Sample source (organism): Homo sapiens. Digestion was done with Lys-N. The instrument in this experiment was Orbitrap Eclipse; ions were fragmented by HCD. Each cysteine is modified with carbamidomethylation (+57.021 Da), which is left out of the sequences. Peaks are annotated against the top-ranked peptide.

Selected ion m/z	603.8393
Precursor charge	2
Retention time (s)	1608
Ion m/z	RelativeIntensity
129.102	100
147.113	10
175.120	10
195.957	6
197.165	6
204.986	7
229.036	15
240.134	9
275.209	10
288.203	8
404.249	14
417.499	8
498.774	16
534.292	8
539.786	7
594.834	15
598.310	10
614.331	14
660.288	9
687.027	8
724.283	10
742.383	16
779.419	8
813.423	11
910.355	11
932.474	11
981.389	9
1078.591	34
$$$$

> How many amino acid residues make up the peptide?
10 residues long.

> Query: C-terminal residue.
Lysine, symbol K.

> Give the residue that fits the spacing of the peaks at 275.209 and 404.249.
The separation is 129.040, consistent with glutamate (E) at residue mass 129.043.

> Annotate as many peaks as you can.
147.113	y1+ +K
275.209	y2+ +K
404.249	y3+ +E
779.419	y6+ +FLD
1078.591	y9+ +GEI
539.786	y9++
932.474	b8+
129.102	y1-H2O+
594.834	precursor-H2O++

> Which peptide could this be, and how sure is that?
KGEIFLDEKK - 99%

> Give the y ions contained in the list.
y1, y2, y3, y6 and y9.